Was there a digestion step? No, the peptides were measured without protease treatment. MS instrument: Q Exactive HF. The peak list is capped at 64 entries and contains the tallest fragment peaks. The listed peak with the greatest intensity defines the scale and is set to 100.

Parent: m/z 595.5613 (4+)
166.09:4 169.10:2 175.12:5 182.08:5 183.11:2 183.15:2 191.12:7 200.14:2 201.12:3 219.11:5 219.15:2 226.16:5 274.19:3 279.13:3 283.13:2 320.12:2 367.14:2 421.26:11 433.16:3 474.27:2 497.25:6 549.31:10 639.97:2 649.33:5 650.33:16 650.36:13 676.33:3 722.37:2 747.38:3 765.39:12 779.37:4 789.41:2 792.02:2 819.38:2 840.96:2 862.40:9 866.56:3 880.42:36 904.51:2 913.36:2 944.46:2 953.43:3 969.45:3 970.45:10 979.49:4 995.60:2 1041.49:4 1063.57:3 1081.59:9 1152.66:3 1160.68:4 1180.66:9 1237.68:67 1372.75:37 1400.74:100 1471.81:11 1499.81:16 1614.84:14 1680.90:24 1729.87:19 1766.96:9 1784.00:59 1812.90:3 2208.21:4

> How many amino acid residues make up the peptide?
21 residues long.

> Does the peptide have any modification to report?
No.

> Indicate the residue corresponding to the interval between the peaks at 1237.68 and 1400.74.
It works out to 163.06, which fits tyrosine (Y) (residue mass 163.06).

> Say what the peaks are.
* 175.12 = y1 +R
* 274.19 = y2 +V
* 421.26 = y3 +F
* 549.31 = y4 +Q
* 650.36 = y5 +T
* 765.39 = y6 +D
* 880.42 = y7 +D
* 979.49 = y8 +V
* 497.25 = b5
* 1081.59 = b10
* 1180.66 = b11 +V
* 1237.68 = b12 +G
* 1400.74 = b13 +Y
* 1499.81 = b14 +V
* 1614.84 = b15 +D
* 1729.87 = b16 +D
* 747.38 = y6-H2O
* 862.40 = y7-H2O
* 1063.57 = b10-H2O
* 1812.90 = b17-H2O
* 1152.66 = a11
* 1372.75 = a13
* 1471.81 = a14

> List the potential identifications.
PGRGEPRFIAVGYVDDTQFVR
Match confidence: very high
Also possible: none found

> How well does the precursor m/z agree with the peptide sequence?
Calculated m/z: 595.5606; error: +1.2 ppm.